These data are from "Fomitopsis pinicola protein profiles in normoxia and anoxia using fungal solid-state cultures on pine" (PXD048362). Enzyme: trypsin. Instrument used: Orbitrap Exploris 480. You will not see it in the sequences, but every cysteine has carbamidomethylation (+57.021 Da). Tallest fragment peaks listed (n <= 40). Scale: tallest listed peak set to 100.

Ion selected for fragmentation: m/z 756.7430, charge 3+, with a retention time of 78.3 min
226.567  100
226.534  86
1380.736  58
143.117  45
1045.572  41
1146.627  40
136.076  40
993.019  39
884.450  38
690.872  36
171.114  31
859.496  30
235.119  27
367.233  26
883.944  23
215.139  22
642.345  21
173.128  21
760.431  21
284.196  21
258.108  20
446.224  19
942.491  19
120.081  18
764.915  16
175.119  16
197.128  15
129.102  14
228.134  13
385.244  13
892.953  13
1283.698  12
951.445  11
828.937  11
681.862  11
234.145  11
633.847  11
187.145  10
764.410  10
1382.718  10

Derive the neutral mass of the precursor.
From (m/z − 1.00728) × 3 we get 2267.207 Da.

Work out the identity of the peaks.
ion	m/z
y1	175.119
y7	760.431
y8	859.496
y9	1045.572
y10	1146.627
y11	1283.698
y11^2+	642.345
y12	1380.736
y12^2+	690.872
y13^2+	764.410
y14^2+	828.937
y15^2+	892.953
y16^2+	942.491
y17^2+	993.019
b2	171.114
b3	284.196
b4	385.244
y12-H2O^2+	681.862
y15-H2O^2+	883.944
y15-NH3^2+	884.450
b4-H2O	367.233
a2	143.117
int(IT-CO)	187.145
int(IT-H2O)	197.128
int(IT)	215.139
int(VQ)	228.134
int(PH)	235.119
int(QE)	258.108
immonium F	120.081
y13^2+ 13C	764.915

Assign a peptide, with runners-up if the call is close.
GLITVQEFPHTWVQSSVIAR - 99%

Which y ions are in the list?
y1, y7, y8, y9, y10, y11, y12, y13, y14, y15, y16 and y17.